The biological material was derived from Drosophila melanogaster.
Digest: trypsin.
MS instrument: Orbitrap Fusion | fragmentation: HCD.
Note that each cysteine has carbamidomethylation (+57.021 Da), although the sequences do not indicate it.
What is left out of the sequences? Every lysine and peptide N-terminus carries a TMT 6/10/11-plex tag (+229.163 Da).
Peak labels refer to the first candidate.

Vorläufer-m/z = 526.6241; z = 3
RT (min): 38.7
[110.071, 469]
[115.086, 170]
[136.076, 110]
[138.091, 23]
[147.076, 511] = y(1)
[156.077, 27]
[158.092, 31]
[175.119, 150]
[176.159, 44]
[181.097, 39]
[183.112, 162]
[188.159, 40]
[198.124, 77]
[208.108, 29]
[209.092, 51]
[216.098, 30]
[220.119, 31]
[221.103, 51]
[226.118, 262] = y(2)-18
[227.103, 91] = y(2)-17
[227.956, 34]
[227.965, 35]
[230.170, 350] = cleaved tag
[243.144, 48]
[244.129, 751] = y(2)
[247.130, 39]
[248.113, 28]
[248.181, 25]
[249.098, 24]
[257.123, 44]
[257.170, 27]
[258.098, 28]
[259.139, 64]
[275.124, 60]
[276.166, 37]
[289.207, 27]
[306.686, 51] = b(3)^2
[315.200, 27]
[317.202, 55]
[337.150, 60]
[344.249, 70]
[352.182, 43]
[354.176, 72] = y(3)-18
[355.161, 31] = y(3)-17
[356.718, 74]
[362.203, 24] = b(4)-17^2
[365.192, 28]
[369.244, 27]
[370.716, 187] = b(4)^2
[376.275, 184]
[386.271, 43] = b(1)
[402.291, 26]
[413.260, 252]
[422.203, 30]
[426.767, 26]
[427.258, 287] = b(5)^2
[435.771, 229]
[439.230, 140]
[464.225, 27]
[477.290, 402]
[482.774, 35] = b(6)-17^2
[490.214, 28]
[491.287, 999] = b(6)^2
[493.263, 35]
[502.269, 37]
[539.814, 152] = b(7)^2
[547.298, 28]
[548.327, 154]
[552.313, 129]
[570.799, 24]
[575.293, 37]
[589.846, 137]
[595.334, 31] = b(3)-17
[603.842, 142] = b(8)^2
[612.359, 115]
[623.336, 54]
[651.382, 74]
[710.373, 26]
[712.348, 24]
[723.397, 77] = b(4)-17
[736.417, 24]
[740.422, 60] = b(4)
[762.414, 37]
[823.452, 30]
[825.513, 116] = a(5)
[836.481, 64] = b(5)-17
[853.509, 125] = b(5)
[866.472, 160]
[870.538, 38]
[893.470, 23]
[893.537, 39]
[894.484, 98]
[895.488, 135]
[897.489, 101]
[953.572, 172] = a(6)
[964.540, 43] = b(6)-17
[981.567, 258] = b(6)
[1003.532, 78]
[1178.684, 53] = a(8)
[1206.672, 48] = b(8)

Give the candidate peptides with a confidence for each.
1. RPEQLQPQQPQ	99%